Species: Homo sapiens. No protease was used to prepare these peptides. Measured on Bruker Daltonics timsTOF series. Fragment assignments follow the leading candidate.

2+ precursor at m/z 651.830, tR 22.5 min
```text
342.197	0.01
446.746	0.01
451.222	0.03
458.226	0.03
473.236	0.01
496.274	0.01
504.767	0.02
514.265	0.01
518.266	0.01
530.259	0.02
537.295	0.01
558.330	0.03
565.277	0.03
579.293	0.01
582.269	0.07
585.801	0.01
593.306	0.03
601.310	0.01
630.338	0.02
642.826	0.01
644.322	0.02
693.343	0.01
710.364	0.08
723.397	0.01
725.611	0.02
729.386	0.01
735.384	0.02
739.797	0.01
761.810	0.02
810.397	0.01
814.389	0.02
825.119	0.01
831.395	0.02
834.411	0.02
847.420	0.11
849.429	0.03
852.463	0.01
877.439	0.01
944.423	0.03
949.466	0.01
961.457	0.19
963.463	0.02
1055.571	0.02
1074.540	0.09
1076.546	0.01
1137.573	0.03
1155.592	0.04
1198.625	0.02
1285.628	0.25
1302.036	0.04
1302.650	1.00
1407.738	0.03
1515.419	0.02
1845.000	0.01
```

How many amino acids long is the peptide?
10 residues long.

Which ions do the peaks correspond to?
* 342.20 = b3
* 451.22 = y3
* 496.27 = b8-NH3++
* 504.77 = b8++
* 582.27 = y4
* 585.80 = y9-NH3++
* 593.31 = b5
* 642.83 = prec-H2O++
* 693.34 = y5-NH3
* 710.36 = y5
* 834.41 = b7-H2O
* 847.42 = y6
* 852.46 = b7
* 944.42 = y7-NH3
* 961.46 = y7
* 1074.54 = y8
* 1137.57 = b9
* 1302.65 = prec

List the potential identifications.
- DILNHKMREF | 0.99

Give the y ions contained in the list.
y3, y4, y5, y6, y7 and y8.

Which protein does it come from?
Bleomycin hydrolase (BLMH, Q13867), residues 179 to 188.

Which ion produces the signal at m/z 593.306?
Peak at m/z 593.306, assigned b5: the first 5 residues (DILNH), charge 1+.